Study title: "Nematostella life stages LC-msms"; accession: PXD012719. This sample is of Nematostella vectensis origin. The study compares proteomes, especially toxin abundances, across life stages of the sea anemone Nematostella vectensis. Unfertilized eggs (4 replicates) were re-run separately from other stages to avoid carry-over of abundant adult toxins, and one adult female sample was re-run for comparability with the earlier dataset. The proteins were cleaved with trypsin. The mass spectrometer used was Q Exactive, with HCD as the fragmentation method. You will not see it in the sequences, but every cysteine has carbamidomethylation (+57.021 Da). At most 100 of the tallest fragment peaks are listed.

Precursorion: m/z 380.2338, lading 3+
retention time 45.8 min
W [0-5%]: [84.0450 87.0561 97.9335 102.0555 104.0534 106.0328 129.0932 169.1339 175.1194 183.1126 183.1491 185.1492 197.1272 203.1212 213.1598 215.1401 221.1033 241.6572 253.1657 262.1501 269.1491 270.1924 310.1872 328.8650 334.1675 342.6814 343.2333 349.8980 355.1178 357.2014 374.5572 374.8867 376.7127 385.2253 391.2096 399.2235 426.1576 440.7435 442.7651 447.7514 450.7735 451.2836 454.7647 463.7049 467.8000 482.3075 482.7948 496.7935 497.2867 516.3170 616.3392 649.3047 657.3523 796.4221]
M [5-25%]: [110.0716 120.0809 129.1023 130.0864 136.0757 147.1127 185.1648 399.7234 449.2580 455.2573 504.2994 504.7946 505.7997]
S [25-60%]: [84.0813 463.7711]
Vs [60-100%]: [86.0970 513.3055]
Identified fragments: 147.1127 -> y1 +K | 657.3523 -> y5 | 463.7711 -> y7++ +LR | 513.3055 -> y8++ +V | 213.1598 -> b2 +IV | 496.7935 -> b8++ | 129.1023 -> y1-H2O | 130.0864 -> y1-NH3 | 796.4221 -> y6-NH3 | 455.2573 -> y7-NH3++ | 504.7946 -> y8-NH3++ | 185.1648 -> a2 | 374.5572 -> precursor-NH3+++ | 270.1924 -> int LR | 84.0813 -> immonium K-NH3 | 86.0970 -> immonium L/I
Interpretation: IVLRPRPCK
Confidence: high
Mods: only the fixed ones; Elemental formula: C50H91N17O11S; Theoretical neutral mass: 1137.6805 Da; Error: -0.8 ppm; Intensity explained: 65%; Bond coverage: 4 of 8; Organism: Nematostella vectensis; Stretches of unproven order: L3-R4, P5-C8